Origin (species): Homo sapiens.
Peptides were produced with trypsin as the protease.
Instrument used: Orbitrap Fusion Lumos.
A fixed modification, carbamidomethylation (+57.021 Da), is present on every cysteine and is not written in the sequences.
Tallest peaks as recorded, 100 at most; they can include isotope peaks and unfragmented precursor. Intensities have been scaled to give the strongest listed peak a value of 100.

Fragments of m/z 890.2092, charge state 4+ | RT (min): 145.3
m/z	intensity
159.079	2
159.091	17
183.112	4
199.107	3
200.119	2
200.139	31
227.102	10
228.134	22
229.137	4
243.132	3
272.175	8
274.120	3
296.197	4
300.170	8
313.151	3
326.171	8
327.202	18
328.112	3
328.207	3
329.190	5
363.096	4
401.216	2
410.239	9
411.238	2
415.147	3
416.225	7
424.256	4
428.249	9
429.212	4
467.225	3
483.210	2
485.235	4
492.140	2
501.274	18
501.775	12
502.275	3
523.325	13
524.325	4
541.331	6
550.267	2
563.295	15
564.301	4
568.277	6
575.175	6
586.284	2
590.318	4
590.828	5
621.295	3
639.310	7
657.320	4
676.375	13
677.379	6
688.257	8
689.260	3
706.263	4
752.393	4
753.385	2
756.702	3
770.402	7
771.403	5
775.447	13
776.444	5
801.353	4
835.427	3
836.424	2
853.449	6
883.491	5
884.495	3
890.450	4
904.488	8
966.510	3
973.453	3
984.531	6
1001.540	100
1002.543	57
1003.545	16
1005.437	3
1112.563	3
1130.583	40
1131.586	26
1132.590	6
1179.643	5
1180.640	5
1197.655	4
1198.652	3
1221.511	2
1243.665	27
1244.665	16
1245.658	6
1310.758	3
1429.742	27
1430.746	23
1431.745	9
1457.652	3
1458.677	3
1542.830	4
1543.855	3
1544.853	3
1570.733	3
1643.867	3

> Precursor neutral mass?
Evaluating 4 × (m/z − 1.00728) gives 3556.808 Da.

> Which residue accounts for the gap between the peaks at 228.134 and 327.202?
gap=99.068; residue=valine (V); residue mass=99.068

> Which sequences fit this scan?
NLVTLPNTTATAILCSDETIWLEPEVLFSGPR (confidence 0.99)

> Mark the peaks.
272.175 y2+; 329.190 y3+; 416.225 y4+; 563.295 y5+; 676.375 y6+; 775.447 y7+; 904.488 y8+; 1001.540 y9+; 501.274 y9++; 1130.583 y10+; 1243.665 y11+; 1429.742 y12+; 1542.830 y13+; 1643.867 y14+; 228.134 b2+; 327.202 b3+; 428.249 b4+; 541.331 b5+; 1197.655 b12+; 1112.563 y10-H2O+; 410.239 b4-H2O+; 523.325 b5-H2O+; 1179.643 b12-H2O+; 200.139 a2+; 199.107 int EP-CO; 227.102 int EP; 243.132 int LE; 274.120 int LC; 300.170 int IW; 313.151 int PNT; 326.171 int PEV; 363.096 int CSD; 401.216 int TIW; 429.212 int WLE; 485.235 int PNTTA; 492.140 int CSDE; 586.284 int PNTTAT; 159.091 immonium W; 229.137 b2+ iso1; 328.207 b3+ iso1; 501.775 y9++ iso1; 502.275 y9++ iso2; 524.325 b5-H2O+ iso1; 564.301 y5+ iso1; 677.379 y6+ iso1; 776.444 y7+ iso1; 1002.543 y9+ iso1; 1003.545 y9+ iso2; 1131.586 y10+ iso1; 1132.590 y10+ iso2; 1180.640 b12-H2O+ iso1; 1198.652 b12+ iso1; 1244.665 y11+ iso1; 1245.658 y11+ iso2; 1430.746 y12+ iso1; 1431.745 y12+ iso2

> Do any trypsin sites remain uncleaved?
Zero.

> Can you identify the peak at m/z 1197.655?
For m/z 1197.655, the assignment is b12+: the first 12 residues (NLVTLPNTTATA), charge 1+.

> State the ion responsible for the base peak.
The identity of the m/z 1001.540 peak is y9+: the last 9 residues (PEVLFSGPR), charge 1+.

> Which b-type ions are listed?
b2, b3, b4, b5 and b12.